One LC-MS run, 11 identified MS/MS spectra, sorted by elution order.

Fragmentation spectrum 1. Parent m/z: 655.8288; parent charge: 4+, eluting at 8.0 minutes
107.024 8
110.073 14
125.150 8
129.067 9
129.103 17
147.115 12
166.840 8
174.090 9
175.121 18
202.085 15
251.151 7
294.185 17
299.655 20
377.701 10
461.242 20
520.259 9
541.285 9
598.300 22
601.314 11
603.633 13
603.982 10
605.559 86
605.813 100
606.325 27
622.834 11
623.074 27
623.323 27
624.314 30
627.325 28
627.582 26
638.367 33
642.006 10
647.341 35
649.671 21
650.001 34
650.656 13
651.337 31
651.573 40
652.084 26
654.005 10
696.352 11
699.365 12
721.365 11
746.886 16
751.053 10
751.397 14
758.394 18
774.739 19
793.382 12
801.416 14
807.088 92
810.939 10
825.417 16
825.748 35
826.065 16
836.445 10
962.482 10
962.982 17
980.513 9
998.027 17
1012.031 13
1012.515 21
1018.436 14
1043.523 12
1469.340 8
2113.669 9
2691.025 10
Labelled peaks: y1 +K at 147.115, y5 at 461.242, y6 +H at 598.300, y6(2+) at 299.655, y8(2+) +GV at 377.701, y24(3+) at 774.739, y25(3+) +P at 807.088, y26(4+) +S at 627.325, b3 +GGS at 202.085, b21(2+) at 962.482, y1-H2O at 129.103, b7-NH3 at 624.314, a3 at 174.090, prec-H2O(4+) at 651.337, prec-NH3(4+) at 651.573, imm H at 110.073, y26(4+)+i at 627.582, b21(2+)+i at 962.982
Candidate: GGSPSVREETGAGGVRNSPAGVHGAADK (0.90)
PTMs: none
Elemental formula: C106H174N38O40
Mass error: +4.2 ppm
Protein's organism: Acididesulfobacillus acetoxydans
Order not shown by the fragments: S5-A20, G24-D27

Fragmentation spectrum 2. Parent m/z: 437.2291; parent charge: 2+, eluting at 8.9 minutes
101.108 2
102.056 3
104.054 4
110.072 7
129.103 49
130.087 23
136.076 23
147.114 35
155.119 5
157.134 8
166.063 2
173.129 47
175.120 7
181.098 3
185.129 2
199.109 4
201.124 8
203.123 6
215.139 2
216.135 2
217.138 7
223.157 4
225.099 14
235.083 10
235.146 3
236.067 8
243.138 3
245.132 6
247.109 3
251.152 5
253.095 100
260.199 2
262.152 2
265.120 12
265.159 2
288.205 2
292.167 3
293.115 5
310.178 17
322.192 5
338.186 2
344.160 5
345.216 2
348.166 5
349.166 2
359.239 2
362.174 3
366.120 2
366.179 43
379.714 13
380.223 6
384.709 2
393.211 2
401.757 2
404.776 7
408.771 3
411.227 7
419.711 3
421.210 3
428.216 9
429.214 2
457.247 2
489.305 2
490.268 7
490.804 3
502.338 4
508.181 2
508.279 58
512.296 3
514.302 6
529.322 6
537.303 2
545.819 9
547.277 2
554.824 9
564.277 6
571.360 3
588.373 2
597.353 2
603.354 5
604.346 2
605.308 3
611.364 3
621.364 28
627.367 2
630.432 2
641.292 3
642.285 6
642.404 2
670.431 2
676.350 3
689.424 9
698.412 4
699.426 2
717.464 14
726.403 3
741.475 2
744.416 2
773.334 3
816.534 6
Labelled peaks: y1 +K at 147.114, y2 +Y at 310.178, y3 +T at 411.227, y4 +P at 508.279, y5 +I at 621.364, y6(2+) +H at 379.714, b2 +DH at 253.095, b3 +I at 366.179, b5 +PT at 564.277, y1-H2O at 129.103, y1-NH3 at 130.087, y2-H2O at 292.167, y3-H2O at 393.211, y4-H2O at 490.268, y5-H2O at 603.354, b2-H2O at 235.083, b3-H2O at 348.166, a2 at 225.099, a3 at 338.186, int. PT-H2O at 181.098, int. PT at 199.109, int. HI-CO at 223.157, int. TY-H2O at 247.109, int. HI at 251.152, int. TY at 265.120, int. PTY-H2O at 344.160, int. PTY at 362.174, imm K at 101.108, imm H at 110.072, imm Y at 136.076
Candidate: DHIPTYK (0.99)
PTMs: none
Elemental formula: C40H60N10O12
Mass error: +5.1 ppm
Protein's organism: Acididesulfobacillus acetoxydans
Order not shown by the fragments: none
Likely co-fragmented peptide: SLEYVSKNKIK, 3+, precursor 436.92. Ions: b2 at 201.124, y2 at 260.199, y4 at 502.338, y5 at 630.432, y6 at 717.464, y7 at 816.534

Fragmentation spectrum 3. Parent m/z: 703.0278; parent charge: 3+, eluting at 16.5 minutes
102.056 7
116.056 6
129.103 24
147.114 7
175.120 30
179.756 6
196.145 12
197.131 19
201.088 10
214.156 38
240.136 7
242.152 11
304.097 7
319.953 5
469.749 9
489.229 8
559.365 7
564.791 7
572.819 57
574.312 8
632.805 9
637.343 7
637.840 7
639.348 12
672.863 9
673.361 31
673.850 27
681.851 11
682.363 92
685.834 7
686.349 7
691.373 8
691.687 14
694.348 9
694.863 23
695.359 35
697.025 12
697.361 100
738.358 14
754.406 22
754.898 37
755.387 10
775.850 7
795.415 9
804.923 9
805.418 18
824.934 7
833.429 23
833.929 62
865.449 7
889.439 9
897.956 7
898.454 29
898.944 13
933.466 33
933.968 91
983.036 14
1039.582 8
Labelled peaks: y1 +R at 175.120, y10(2+) at 572.819, y11(2+) +E at 637.343, y12(2+) +A at 672.863, y14(2+) +TY at 804.923, y15(2+) +G at 833.429, y16(2+) +E at 897.956, y17(2+) +A at 933.466, b2 +QI at 242.152, y16-NH3(2+) at 889.439, a2 at 214.156, prec-H2O(3+) at 697.025, prec-NH3(3+) at 697.361, imm E at 102.056, y11(2+)+i at 637.840
Candidate: QIAEGTYAEPPFGRESAKR (0.90)
PTMs: none
Elemental formula: C92H143N27O30
Mass error: +5.8 ppm
Protein's organism: Acididesulfobacillus acetoxydans
Order not shown by the fragments: Q1-I2, T6-Y7, P10-K18

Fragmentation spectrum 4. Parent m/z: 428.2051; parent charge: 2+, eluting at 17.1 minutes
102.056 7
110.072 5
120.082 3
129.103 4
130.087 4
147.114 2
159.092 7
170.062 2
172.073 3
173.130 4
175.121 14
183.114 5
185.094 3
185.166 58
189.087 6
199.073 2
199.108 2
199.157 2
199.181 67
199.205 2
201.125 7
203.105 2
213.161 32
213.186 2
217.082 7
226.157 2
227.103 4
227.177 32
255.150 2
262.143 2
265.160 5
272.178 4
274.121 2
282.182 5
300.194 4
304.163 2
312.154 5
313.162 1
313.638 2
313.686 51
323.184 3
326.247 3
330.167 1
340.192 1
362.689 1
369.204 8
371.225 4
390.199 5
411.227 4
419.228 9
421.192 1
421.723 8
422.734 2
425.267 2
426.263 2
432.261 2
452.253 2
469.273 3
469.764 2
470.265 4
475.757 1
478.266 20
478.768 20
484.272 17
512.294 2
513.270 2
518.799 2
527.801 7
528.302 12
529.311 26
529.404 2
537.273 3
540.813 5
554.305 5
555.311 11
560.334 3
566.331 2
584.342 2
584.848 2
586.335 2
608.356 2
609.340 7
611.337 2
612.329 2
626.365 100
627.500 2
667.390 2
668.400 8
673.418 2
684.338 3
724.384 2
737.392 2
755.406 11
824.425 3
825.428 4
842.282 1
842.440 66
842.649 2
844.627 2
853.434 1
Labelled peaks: y1 +K at 147.114, y2 +D at 262.143, y4 +GA at 390.199, y5 +F at 537.273, y6 +F at 684.338, b2 +GN at 172.073, y1-H2O at 129.103, y1-NH3 at 130.087, imm F at 120.082
Candidate: GNFFGADK (0.90)
PTMs: none
Elemental formula: C39H54N10O12
Mass error: +3.9 ppm
Protein's organism: Acididesulfobacillus acetoxydans
Order not shown by the fragments: G1-N2, G5-A6
Likely co-fragmented peptide: LLVLSEPPKER, 3+, precursor 427.59. Ions: y1 at 175.121, b2 at 227.177, y2 at 304.163, b3 at 326.247, y3 at 432.261, y4 at 529.311, y5 at 626.365, y6 at 755.406, y7 at 842.440

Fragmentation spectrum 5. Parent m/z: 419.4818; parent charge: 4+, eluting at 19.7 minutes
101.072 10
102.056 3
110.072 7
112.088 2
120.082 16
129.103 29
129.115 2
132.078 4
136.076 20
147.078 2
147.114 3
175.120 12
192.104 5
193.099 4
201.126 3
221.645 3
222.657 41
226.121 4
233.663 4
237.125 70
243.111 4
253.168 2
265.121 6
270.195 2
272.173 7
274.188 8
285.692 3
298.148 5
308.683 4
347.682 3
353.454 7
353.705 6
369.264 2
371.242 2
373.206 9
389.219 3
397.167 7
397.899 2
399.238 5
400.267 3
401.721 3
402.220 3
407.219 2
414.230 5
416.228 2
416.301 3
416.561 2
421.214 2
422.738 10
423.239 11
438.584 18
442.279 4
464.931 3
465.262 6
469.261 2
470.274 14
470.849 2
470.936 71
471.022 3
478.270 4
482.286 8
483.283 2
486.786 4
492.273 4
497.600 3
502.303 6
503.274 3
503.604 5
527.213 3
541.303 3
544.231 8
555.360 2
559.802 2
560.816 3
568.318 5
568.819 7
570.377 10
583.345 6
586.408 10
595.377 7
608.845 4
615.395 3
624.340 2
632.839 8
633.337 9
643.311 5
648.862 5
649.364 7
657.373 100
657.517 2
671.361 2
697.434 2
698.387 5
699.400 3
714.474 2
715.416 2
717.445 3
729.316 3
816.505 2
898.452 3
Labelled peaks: y1 +R at 175.120, y2 +P at 272.173, y3 +K at 400.267, y5 +GL at 570.377, y5(2+) at 285.692, y6 +F at 717.445, y10(2+) at 608.845, y11(2+) +P at 657.373, y11(3+) at 438.584, y12(3+) +P at 470.936, y12(4+) at 353.454, b2 +TY at 265.121, y11-NH3(2+) at 648.862, a2 at 237.125, imm E at 102.056, imm R-NH3 at 112.088, imm F at 120.082, imm R at 129.115, imm Y at 136.076, y12(4+)+i at 353.705, y11-NH3(2+)+i at 649.364
Candidate: TYPPERDVFGLKPR (0.99)
PTMs: none
Elemental formula: C77H119N21O21
Mass error: +5.5 ppm
Protein's organism: Acididesulfobacillus acetoxydans
Order not shown by the fragments: T1-Y2, E5-V8, G10-L11
Likely co-fragmented peptide: HGMAFQGLLKR, 3+, precursor 419.90. Ions: b4 at 397.167, y3 at 416.301, y5 at 586.408, b7 at 729.316

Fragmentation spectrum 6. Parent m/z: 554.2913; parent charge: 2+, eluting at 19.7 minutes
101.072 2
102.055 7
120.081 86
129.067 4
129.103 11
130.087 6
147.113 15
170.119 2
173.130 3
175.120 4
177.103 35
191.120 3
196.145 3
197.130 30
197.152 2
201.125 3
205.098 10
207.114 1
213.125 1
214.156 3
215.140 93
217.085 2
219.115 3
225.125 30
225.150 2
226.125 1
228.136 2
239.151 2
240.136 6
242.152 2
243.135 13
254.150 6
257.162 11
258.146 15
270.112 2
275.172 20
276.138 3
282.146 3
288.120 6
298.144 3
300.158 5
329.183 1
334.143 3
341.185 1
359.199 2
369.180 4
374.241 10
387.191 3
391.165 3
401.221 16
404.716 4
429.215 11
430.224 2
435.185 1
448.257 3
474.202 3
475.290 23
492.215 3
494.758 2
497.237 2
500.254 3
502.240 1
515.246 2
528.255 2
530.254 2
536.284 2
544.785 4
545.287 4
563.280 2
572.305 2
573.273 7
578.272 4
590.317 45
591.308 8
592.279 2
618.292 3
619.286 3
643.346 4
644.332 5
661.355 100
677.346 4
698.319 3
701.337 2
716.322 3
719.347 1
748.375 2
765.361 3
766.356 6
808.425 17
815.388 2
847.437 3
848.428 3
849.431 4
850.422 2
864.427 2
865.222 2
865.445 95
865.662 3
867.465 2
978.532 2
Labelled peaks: y1 +K at 147.113, y2 +Q at 275.172, y3 +V at 374.241, y4 +T at 475.290, y5 +D at 590.317, y6 +A at 661.355, y7 +F at 808.425, y7(2+) at 404.716, y8 +G at 865.445, y9 +L at 978.532, b2 +EL at 243.135, b3 +G at 300.158, y1-H2O at 129.103, y1-NH3 at 130.087, y2-H2O at 257.162, y2-NH3 at 258.146, y5-H2O at 572.305, y6-H2O at 643.346, y6-NH3 at 644.332, y8-H2O at 847.437, y8-NH3 at 848.428, b2-H2O at 225.125, b3-H2O at 282.146, b4-H2O at 429.215, b5-H2O at 500.254, b7-H2O at 716.322, a1 at 102.055, a2 at 215.140, prec-H2O(2+) at 545.287, int. TV-CO at 173.130, int. GF-CO at 177.103, int. FA-CO at 191.120, int. TV at 201.125, int. GF at 205.098, int. DT at 217.085, int. FA at 219.115, int. VQ at 228.136, int. ADT-H2O at 270.112, int. GFA at 276.138, int. ADT at 288.120, int. TVQ at 329.183, int. FAD at 334.143, int. ADTV at 387.191, int. GFAD at 391.165, imm Q at 101.072, imm F at 120.081
Candidate: ELGFADTVQK (0.99)
PTMs: none
Elemental formula: C49H78N12O17
Mass error: +6.5 ppm
Protein's organism: Acididesulfobacillus acetoxydans
Order not shown by the fragments: none

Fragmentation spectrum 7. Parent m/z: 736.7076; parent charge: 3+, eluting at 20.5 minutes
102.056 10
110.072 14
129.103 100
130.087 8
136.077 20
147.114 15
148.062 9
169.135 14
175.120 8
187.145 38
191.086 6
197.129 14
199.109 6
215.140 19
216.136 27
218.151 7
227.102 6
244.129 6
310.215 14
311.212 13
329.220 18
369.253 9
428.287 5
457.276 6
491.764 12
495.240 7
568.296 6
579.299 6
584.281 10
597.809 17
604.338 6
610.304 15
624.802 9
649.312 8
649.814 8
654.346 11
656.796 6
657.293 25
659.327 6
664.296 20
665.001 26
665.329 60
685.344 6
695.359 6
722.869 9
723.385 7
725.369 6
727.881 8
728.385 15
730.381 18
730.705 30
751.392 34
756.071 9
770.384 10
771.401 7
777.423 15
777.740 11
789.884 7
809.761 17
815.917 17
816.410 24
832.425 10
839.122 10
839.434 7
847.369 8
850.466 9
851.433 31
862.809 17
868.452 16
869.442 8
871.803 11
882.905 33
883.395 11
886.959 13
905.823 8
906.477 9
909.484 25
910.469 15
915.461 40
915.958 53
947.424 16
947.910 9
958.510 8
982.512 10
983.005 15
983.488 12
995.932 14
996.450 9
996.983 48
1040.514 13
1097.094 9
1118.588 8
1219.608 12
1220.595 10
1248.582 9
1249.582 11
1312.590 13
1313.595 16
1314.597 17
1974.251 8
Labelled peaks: y1 +K at 147.114, y6 at 725.369, y7 +N at 839.434, y8 +A at 910.469, y15(2+) at 816.410, y18(2+) +FGE at 983.005, y19(2+) +D at 1040.514, b2 +KD at 244.129, b12(2+) at 649.814, b13(2+) +A at 685.344, y1-H2O at 129.103, y1-NH3 at 130.087, b2-NH3 at 227.102, b11-H2O(2+) at 584.281, a2 at 216.136, prec-H2O(3+) at 730.705, imm E at 102.056, imm H at 110.072
Candidate: KDFGEAEGLHTLANKDFSTK (0.90) or TLYGAAEGHLPDAIRGSEHGR at M+1 (0.05)
The evidence is split between these peptides.
PTMs: none
Elemental formula: C97H150N26O33
Mass error: +6.8 ppm
Protein's organism: Acididesulfobacillus acetoxydans
Order not shown by the fragments: F3-E5, A6-L12, K15-T19

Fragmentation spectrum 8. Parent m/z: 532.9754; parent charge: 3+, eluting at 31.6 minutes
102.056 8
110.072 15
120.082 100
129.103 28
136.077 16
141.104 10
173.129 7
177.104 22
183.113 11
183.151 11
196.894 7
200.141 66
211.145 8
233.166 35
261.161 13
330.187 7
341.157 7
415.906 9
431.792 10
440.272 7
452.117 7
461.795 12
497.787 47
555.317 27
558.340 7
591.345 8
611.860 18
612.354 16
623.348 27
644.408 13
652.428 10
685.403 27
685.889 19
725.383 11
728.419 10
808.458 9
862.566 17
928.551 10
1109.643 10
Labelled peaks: y7 at 808.458, y10(2+) +SLT at 555.317, y11(2+) +I at 611.860, y12(2+) +F at 685.403, a2 at 200.141, imm E at 102.056, imm F at 120.082, imm Y at 136.077
Candidate: NIFISLTEKKAGLY (0.90)
PTMs: none
Elemental formula: C75H121N17O21
Mass error: +7.6 ppm
Protein's organism: Acididesulfobacillus acetoxydans
Order not shown by the fragments: N1-I2, S5-T7, E8-Y14

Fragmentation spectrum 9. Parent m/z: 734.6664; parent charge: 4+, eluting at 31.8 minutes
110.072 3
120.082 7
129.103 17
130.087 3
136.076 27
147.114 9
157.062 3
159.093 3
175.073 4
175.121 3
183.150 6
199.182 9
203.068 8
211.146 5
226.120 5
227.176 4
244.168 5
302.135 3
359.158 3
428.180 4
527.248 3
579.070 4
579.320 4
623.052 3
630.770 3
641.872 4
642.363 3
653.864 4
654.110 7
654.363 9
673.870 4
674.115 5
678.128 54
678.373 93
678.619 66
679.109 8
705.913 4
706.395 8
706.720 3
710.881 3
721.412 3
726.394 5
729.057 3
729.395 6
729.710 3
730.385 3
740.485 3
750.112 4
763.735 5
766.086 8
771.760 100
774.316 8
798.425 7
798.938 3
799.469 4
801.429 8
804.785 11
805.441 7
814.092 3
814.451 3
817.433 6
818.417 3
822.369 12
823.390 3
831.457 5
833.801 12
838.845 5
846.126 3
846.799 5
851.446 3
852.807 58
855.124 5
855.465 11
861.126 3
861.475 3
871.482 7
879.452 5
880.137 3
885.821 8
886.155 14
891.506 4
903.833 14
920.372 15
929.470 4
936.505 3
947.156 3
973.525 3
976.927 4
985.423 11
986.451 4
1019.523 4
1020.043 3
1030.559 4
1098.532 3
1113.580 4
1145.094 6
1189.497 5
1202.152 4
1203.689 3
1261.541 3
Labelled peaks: y1 +K at 147.114, y5(2+) at 244.168, y7 +PR at 740.485, y11(2+) at 641.872, y12(2+) +K at 705.913, y15(2+) +GQW at 891.506, y19(2+) at 1145.094, y19(3+) at 763.735, y20(3+) +I at 801.429, y22(3+) +PI at 871.482, y22(4+) at 653.864, y23(3+) +P at 903.833, y23(4+) at 678.128, y24(4+) +L at 706.395, b2 +LL at 227.176, y1-H2O at 129.103, y1-NH3 at 130.087, a2 at 199.182, imm H at 110.072, imm Y at 136.076, imm W at 159.093, y22(4+)+i at 654.110, y22(4+)+2i at 654.363, y23(4+)+i at 678.373, y23(4+)+2i at 678.619
Candidate: LLPPIITENYGQWKYHEIPRAGVLK (0.90)
PTMs: none
Elemental formula: C139H215N35O35
Mass error: +8.3 ppm
Protein's organism: Acididesulfobacillus acetoxydans
Order not shown by the fragments: P4-I5, T7-Y10, G11-W13, Y15-I18, P19-R20, A21-L24

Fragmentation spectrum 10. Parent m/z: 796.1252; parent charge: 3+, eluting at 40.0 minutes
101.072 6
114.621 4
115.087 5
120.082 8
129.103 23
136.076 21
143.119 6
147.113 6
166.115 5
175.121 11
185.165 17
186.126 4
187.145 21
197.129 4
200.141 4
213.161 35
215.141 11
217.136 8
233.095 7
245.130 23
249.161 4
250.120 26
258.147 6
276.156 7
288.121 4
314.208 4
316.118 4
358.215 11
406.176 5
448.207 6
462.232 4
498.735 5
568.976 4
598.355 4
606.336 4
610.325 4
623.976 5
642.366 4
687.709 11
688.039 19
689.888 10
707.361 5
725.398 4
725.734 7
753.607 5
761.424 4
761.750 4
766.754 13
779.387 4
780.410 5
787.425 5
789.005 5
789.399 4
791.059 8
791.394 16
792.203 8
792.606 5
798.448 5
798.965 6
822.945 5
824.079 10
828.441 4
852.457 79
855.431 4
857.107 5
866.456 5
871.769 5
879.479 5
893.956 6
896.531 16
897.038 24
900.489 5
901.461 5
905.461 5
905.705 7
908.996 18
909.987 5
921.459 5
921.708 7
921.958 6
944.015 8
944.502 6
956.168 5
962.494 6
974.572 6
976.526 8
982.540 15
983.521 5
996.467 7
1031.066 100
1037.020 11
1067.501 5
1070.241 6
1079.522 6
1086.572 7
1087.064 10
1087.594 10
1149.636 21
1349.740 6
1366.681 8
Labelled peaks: y1 +R at 175.121, y12(2+) at 689.888, y15(2+) +PNN at 852.457, y16(2+) +L at 908.996, y17(2+) +F at 982.540, y18(2+) +P at 1031.066, y18(3+) at 687.709, y19(2+) +I at 1087.594, b2 +LV at 213.161, y16-NH3(2+) at 900.489, a2 at 185.165, int. IPF at 358.215, imm F at 120.082, y18(3+)+i at 688.039
Candidate: LVIPFLPNNPPRWPEVTAAVR (0.90)
PTMs: none
Elemental formula: C113H176N30O27
Mass error: +9.1 ppm
Protein's organism: Acididesulfobacillus acetoxydans
Order not shown by the fragments: L1-V2, P7-N9, P10-V20

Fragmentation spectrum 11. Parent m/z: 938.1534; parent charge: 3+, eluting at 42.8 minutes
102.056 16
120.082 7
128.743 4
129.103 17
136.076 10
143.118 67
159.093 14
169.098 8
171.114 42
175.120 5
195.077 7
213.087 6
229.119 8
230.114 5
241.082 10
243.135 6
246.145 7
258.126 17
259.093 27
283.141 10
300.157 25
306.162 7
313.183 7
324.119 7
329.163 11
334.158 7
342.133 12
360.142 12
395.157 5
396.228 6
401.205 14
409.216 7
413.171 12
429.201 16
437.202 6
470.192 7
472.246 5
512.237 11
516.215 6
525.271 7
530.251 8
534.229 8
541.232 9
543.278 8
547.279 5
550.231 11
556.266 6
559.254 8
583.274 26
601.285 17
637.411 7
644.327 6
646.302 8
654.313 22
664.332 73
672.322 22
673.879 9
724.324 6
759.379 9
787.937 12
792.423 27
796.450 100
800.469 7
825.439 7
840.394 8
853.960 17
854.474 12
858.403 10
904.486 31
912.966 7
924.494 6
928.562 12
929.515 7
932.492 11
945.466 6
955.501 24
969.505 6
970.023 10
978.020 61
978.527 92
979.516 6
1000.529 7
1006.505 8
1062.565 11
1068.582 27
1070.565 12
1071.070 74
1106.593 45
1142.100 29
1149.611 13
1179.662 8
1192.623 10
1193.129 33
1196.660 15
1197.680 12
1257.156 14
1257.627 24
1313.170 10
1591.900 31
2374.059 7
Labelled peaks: y2 +NL at 246.145, y3 +Y at 409.216, y6 +PAS at 664.332, y7 +K at 792.423, y8 +Y at 955.501, y9 +L at 1068.582, y10 +K at 1196.660, y14 at 1591.900, y14(2+) at 796.450, y15(2+) +D at 853.960, y16(2+) +T at 904.486, y17(2+) +F at 978.020, y18(2+) +W at 1071.070, y19(2+) +A at 1106.593, y20(2+) +A at 1142.100, y21(2+) +T at 1192.623, y22(2+) +E at 1257.156, b2 +GL at 171.114, b3 +E at 300.157, b4 +E at 429.201, b5 +T at 530.251, b6 +A at 601.285, b7 +A at 672.322, b8 +W at 858.403, y2-NH3 at 229.119, y10-NH3 at 1179.662, y14-NH3(2+) at 787.937, y17-NH3(2+) at 969.505, y18-NH3(2+) at 1062.565, y23-NH3(2+) at 1313.170, b5-H2O at 512.237, b6-H2O at 583.274, b7-H2O at 654.313, b8-H2O at 840.394, a2 at 143.118, a4 at 401.205, a7 at 644.327, prec-NH3(3+) at 932.492, int. PA at 169.098, int. DP at 213.087, int. EE-H2O at 241.082, int. LE at 243.135, int. AW at 258.126, int. EE at 259.093, int. PAN at 283.141, int. WF-CO at 306.162, int. AAW at 329.163, int. WF at 334.158, int. EET-H2O at 342.133, int. EET at 360.142, int. PANL at 396.228, int. WFTD at 550.231, int. PANLKL at 637.411, imm E at 102.056, imm F at 120.082, imm Y at 136.076, imm W at 159.093, y17(2+)+i at 978.527
Candidate: GLEETAAWFTDPANLKLYKPASYNL (0.99)
PTMs: none
Elemental formula: C131H194N30O39
Mass error: +9.4 ppm
Protein's organism: Acididesulfobacillus acetoxydans
Order not shown by the fragments: G1-L2, P12-L15, P20-S22, N24-L25

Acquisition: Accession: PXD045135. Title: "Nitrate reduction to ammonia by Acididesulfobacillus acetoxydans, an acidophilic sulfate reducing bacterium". This one is from Acididesulfobacillus acetoxydans. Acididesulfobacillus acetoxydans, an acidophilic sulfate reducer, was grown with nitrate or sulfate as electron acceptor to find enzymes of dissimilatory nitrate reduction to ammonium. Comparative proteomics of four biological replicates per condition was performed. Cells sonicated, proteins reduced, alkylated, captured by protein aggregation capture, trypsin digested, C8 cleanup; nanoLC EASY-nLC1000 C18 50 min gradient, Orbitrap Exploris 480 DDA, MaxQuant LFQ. Sample details: strain: DSM 29876; material: cells; medium: anoxic basal medium with glycerol and yeast extract; time: mid-exponential phase; treatment: sulfate as electron acceptor (20 mM sulfate). Proteins were cut into peptides with trypsin. The mass spectrometer used was Orbitrap Exploris 480, with HCD as the fragmentation method.